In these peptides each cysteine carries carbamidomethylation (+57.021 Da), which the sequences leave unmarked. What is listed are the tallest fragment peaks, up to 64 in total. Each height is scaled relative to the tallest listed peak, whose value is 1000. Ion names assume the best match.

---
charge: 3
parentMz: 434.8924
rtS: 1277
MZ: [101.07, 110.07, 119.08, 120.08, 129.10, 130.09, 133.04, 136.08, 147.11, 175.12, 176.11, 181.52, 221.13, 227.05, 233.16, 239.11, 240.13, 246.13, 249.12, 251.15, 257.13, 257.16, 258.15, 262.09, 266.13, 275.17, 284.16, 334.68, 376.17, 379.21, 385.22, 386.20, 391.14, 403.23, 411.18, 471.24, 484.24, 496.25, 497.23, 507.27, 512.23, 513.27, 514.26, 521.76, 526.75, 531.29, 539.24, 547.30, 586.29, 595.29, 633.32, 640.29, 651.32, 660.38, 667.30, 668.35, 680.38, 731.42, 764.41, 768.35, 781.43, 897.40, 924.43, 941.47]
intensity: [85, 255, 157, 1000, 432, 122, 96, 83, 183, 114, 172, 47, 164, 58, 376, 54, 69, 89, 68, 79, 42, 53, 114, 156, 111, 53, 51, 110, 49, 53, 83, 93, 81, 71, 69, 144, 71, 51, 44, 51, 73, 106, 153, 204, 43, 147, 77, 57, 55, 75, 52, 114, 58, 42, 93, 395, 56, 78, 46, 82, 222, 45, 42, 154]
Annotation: 147.11 y1 +K, 275.17 y2 +Q, 403.23 y3 +Q, 531.29 y4 +Q, 668.35 y5 +H, 334.68 y5++, 781.43 y6 +L, 941.47 y7 +C, 471.24 y7++, 521.76 y8++ +T, 595.29 y9++ +F, 129.10 y1-H2O, 130.09 y1-NH3, 257.16 y2-H2O, 258.15 y2-NH3, 385.22 y3-H2O, 386.20 y3-NH3, 514.26 y4-NH3, 651.32 y5-NH3, 764.41 y6-NH3, 586.29 y9-H2O++, 233.16 a2, 221.13 internal FT-CO, 249.12 internal FT, 251.15 internal LH, 257.13 internal QQ, 262.09 internal TC, 266.13 internal HQ, 379.21 internal LHQ, 411.18 internal CLH, 507.27 internal LHQQ, 512.23 internal TCLH, 539.24 internal CLHQ, 101.07 Imm-Q, 110.07 Imm-H, 120.08 Imm-F, 133.04 Imm-C(cam)
Best candidate: LFTCLHQQQK, probability 99%
Elemental formula: C57H91N17O16S | Calculated mass: 1301.6550 Da | Intensity explained: 74% | Bond coverage: 9 of 9 | Taxon: Toxoplasma gondii | Residues whose order the peaks leave open: none

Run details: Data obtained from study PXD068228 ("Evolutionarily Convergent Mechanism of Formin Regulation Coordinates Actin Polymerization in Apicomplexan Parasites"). This one is from Toxoplasma gondii ME49. Sample conditions: strain: ME49; extract: in-gel tryptic digest. Digestion of the proteins employed trypsin. Run on Orbitrap Eclipse.